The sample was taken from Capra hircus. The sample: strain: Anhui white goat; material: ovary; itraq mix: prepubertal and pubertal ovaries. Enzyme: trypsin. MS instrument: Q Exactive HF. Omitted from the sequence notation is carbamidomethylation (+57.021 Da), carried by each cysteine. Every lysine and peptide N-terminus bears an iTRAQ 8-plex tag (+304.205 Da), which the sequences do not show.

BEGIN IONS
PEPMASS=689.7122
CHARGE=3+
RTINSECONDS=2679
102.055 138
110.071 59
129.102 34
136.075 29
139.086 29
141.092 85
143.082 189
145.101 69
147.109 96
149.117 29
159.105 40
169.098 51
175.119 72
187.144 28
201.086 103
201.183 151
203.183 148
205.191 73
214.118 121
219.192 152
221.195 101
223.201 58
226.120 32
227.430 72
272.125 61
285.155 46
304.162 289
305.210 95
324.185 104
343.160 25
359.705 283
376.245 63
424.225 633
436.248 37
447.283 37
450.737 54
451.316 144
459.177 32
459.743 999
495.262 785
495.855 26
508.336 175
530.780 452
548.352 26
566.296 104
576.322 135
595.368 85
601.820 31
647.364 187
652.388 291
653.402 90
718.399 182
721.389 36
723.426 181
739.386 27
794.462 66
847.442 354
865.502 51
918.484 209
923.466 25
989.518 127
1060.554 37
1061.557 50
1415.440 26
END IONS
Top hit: AAEAAEAAAAAAAAGSGK
Probability correct: 0.99
PTMs: only the fixed ones; Calculated mass: 2066.1218 Da; Precursor error: -3.4 ppm; Matched intensity: 33%; From protein: Zinc finger TRAF-type-containing protein 1 (ZFTRAF1, A0A452E0U9); Neutral mass: 2066.115 Da; Order not fixed by the main ion series: none
Fragment assignments:
ion	m/z
y1 +K	451.316
y2 +G	508.336
y3 +S	595.368
y4 +G	652.388
y5 +A	723.426
y6 +A	794.462
y7 +A	865.502
b1 +A	376.245
b2 +A	447.283
b3 +E	576.322
b4 +A	647.364
b5 +A	718.399
b6 +E	847.442
b7 +A	918.484
b8 +A	989.518
b9 +A	1060.554
AAA internal	214.118
AEA internal	272.125
AAAA internal	285.155
AEAA internal	343.160
Imm-E	102.055
cleaved tag	305.210